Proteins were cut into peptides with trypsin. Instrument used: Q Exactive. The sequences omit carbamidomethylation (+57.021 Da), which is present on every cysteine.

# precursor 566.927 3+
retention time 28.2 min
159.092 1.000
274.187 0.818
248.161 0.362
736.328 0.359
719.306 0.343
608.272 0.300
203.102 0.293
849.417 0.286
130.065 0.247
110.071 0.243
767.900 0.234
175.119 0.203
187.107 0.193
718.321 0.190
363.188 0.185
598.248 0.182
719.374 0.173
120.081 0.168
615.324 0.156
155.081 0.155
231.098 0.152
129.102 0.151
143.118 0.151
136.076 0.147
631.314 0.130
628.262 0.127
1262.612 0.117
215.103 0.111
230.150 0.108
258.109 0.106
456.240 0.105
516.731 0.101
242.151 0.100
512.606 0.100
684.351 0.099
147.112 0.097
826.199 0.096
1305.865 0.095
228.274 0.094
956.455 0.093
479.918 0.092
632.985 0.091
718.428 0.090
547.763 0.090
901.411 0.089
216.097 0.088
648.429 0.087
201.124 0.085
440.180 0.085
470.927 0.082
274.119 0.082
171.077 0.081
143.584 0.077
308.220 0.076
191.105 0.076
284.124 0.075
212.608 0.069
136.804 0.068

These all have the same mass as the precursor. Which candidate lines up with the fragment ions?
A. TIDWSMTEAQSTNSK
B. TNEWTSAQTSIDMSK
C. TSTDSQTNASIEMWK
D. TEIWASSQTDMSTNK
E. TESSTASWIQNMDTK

Choice E, TESSTASWIQNMDTK. Totals of matched b and y ions: 1 for A, 3 for B, 1 for C, 2 for D and 7 for E.

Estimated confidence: 0.99
Fragment annotation: 129.10 y1-H2O, 147.11 y1, 159.09 immonium W, 203.10 a2, 230.15 y2-H2O, 231.10 b2, 248.16 y2, 363.19 y3, 608.27 y5, 718.32 y6-H2O, 719.31 y6-NH3, 736.33 y6, 849.42 y7